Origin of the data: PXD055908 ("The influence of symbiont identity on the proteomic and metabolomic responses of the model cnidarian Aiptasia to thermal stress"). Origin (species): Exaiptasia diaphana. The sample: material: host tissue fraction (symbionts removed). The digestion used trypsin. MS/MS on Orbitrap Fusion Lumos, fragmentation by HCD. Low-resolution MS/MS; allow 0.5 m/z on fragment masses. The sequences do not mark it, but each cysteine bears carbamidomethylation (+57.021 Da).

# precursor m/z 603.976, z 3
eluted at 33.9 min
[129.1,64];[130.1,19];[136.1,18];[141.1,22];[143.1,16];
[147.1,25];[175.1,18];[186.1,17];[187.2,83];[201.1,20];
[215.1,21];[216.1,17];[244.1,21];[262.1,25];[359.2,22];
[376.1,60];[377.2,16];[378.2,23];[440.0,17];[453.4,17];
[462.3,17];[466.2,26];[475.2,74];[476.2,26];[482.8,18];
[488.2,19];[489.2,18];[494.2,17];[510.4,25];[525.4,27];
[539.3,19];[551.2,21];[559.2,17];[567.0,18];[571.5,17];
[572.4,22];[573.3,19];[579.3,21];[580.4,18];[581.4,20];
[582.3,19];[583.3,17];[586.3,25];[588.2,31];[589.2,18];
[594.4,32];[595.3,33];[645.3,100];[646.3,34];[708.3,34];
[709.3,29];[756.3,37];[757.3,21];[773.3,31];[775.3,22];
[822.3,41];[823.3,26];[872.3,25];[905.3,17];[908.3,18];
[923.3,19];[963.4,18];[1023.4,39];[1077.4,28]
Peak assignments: y1 +K 147.1; y2 +D 262.1; y3 +N 376.1; y4 +V 475.2; y5 +L 588.2; y6 +G 645.3; y7 +Q 773.3; b2 +TI 215.1; b4 +NH 466.2; b5 +L 579.3; b6 +E 708.3; b7 +N 822.3; b8 +T 923.3; b8²⁺ 462.3; b14²⁺ 775.3; y1-H2O 129.1; y7-NH3 756.3; b8-H2O 905.3; b8-H2O²⁺ 453.4; b9-H2O²⁺ 510.4; a2 187.2; y3+i 377.2; y4+i 476.2; y6+i 646.3; y7-NH3+i 757.3; b7+i 823.3
Potential peptides:
  TINHLENTNQGLVNDK 0.99
Monoisotopic mass: 1808.9017 Da; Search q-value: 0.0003; Protein: Uncharacterized protein (A0A913WWE5); Residues the ladder does not order: T1-I2, N3-H4